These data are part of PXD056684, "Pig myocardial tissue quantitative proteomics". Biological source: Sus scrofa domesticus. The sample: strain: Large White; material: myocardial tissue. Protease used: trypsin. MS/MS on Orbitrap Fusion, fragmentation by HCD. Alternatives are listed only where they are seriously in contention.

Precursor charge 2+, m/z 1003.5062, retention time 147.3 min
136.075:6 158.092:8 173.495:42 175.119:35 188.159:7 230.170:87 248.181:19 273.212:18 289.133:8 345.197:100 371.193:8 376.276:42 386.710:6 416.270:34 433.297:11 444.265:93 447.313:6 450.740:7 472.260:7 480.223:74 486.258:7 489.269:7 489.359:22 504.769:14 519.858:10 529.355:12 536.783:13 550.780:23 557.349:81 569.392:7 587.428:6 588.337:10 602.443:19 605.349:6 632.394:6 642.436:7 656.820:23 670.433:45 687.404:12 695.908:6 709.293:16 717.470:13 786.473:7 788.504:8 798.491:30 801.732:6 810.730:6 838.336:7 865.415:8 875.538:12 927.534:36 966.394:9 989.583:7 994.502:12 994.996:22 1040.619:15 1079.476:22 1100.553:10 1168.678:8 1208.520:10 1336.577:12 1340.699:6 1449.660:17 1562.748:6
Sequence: [+229.1629]-DVILQELQENDSSMR
Conf.: 99%
PTMs: a TMT 6/10/11-plex tag on the N-terminus | Elemental formula: C80[13C]4H141N22[15N]O31S | Error: -0.5 ppm | Bonds covered: 11 of 14 | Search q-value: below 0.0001 | Protein: Cytochrome b-c1 complex subunit 1, mitochondrial (UQCRC1, A0A4X1T0P2) | Location: 174-188 | Protein's organism: Sus scrofa | Measured neutral mass: 2004.998 Da
Assigned peaks: 158.092 y1-NH3 | 175.119 y1 | 230.170 whole tag | 289.133 y2-NH3 | 345.197 b1 | 371.193 int(LQE) | 416.270 a2 | 444.265 b2 | 480.223 y4 | 529.355 a3 | 557.349 b3 | 642.436 a4 | 670.433 b4 | 709.293 y6 | 798.491 b5 | 838.336 y7 | 927.534 b6 | 966.394 y8 | 994.502 parent-H2O++ | 994.996 parent-NH3++ | 1040.619 b7 | 1079.476 y9 | 1168.678 b8 | 1208.520 y10 | 1336.577 y11 | 1449.660 y12 | 1562.748 y13